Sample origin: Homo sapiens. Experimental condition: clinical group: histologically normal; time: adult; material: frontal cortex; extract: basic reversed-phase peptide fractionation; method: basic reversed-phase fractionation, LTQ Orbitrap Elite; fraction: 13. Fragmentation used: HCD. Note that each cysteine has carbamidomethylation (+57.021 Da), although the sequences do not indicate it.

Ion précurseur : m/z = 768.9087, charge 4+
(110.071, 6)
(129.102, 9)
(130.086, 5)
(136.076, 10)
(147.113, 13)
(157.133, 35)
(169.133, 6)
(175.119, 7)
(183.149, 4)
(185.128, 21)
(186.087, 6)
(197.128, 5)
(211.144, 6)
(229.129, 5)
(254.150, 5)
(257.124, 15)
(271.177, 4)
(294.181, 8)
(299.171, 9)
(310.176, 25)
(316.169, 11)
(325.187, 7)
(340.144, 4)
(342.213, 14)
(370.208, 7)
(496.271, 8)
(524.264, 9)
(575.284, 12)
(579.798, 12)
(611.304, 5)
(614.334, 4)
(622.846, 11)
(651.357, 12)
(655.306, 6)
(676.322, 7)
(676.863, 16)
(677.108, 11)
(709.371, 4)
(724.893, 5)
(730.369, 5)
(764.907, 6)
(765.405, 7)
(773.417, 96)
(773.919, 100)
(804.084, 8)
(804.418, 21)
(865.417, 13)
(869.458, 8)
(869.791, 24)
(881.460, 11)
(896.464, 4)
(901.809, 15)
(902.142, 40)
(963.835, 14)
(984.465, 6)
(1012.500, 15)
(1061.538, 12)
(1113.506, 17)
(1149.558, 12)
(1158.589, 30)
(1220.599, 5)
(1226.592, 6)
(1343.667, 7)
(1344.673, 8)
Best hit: ALGGAPPVPSRPGASPDPFGPPPQVPSRPNR
How sure: probable, 90%
Theoretical neutral mass: 3071.6053 Da | Share of listed intensity explained: 56% | Species: Homo sapiens | Measured neutral mass: 3071.606 Da
Identified fragments:
| m/z | ion |
|---|---|
| 773.919 | y14(2+) iso1 |
| 773.417 | y14(2+) |
| 902.142 | y26(3+) iso1 |
| 157.133 | a2 |
| 869.791 | y25(3+) iso1 |
| 185.128 | b2 |
| 804.418 | b18-17(2+) |
| 901.809 | y26(3+) |
| 342.213 | a5 |
| 651.357 | y12(2+) |
| 622.846 | y11(2+) |
| 299.171 | b4 |
| 869.458 | y25(3+) |
| 804.084 | y23(3+) |
| 294.181 | internal PPV |
| 175.119 | y1 |
| 370.208 | b5 |
| 325.187 | internal PQV |
| 765.405 | y14-17(2+) iso1 |
| 186.087 | internal GGA |
| 764.907 | y14-17(2+) |
| 724.893 | y13(2+) |
| 709.371 | y6-17 |
| 896.464 | b28(3+) |
| 271.177 | a4 |
| 614.334 | y11-17(2+) |